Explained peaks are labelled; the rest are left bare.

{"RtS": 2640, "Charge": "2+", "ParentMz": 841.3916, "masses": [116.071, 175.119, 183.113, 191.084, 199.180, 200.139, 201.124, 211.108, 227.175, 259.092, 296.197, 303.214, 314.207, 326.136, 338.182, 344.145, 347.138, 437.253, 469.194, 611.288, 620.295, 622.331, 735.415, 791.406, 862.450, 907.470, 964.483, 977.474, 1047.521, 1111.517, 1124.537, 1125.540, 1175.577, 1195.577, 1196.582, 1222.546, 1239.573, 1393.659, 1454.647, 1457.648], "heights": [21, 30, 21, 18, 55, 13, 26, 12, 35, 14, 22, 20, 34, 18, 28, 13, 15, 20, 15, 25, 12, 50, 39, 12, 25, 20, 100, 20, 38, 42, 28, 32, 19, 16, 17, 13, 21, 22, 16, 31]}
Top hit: none found
Precursor neutral mass: 1680.769 Da

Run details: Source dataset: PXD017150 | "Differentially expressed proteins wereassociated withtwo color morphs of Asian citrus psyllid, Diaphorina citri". The sample is from Diaphorina citri. The enzyme used for digestion was trypsin. Recorded on Q Exactive.